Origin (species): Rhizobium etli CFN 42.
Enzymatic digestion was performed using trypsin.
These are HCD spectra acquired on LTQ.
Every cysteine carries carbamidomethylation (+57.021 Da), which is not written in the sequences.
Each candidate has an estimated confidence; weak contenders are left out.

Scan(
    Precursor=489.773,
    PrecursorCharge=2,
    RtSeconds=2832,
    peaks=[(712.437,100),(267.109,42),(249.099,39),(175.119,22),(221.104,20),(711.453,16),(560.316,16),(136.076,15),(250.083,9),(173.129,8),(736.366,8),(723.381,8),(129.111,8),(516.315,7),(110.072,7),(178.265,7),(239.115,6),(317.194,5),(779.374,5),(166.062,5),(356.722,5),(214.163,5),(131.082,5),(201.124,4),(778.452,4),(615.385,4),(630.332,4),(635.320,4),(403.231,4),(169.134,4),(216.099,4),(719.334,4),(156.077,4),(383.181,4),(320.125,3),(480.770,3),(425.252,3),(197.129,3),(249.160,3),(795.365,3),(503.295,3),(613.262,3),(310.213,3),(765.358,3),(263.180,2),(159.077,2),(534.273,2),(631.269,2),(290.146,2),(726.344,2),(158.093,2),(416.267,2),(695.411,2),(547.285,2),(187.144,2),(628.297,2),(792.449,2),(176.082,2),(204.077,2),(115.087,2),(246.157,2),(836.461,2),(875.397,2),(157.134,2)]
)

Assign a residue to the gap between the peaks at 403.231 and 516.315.
The residue mass of leucine or isoleucine (L/I) is 113.084, which matches the gap of 113.084.

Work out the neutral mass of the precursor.
977.531 Da, which is the difference m/z − 1.00728 multiplied by 2.

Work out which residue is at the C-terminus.
Arginine, written R.

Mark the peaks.
y1: 175.12
y2: 290.15
y3: 403.23
y4: 516.32
y5: 615.39
y6: 712.44
y6^2: 356.72
y7^2: 425.25
b2: 267.11
y1-17: 158.09
y6-17: 695.41
b2-18: 249.10
a2: 239.12
p-18^2: 480.77
internal-PV-28: 169.13
internal-PV: 197.13
internal-PVL: 310.21
immonium H: 110.07

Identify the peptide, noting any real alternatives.
EHPVLLN(+0.98)R
Match probability: 99%

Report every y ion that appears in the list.
y1, y2, y3, y4, y5, y6 and y7.

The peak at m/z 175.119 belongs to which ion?
m/z 175.119 is identified as y1, representing the last residue (R), charge 1+.